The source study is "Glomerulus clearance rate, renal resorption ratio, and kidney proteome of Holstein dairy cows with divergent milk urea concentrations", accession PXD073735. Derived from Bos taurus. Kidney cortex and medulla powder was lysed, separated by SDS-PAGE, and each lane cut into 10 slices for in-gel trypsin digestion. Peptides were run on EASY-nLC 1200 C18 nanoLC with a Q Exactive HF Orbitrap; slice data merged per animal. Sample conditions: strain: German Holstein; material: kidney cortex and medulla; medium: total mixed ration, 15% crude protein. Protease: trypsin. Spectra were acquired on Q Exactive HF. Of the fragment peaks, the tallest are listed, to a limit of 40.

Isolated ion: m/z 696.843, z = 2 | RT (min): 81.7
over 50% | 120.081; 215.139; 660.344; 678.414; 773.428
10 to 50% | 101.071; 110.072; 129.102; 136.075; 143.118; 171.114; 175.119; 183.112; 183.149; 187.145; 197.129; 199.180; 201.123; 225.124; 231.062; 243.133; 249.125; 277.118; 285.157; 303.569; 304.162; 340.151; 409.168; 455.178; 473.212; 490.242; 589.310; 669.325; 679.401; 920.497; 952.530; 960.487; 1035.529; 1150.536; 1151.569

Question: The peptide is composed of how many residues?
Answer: Number of residues: 11.

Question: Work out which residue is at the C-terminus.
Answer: The residue is arginine (R).

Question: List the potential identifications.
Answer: ELDDFIAVWER
P(correct): 99%
Runners-up: none in contention

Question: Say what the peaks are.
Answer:
mz,ion
120.08,immonium F
143.12,internal AV-CO
171.11,internal AV
175.12,y1
215.14,a2
225.12,b2-H2O
231.06,internal DD
243.13,b2
304.16,y2
340.15,b3-H2O
455.18,b4-H2O
473.21,y3-NH3
490.24,y3
589.31,y4
660.34,y5
773.43,y6
920.50,y7
1035.53,y8
1150.54,y9

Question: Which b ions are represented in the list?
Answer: b2.

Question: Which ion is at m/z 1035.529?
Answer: The m/z 1035.529 peak is y8, meaning the last 8 residues (DFIAVWER), charge 1+.

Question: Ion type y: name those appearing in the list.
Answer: y1, y2, y3, y4, y5, y6, y7, y8 and y9.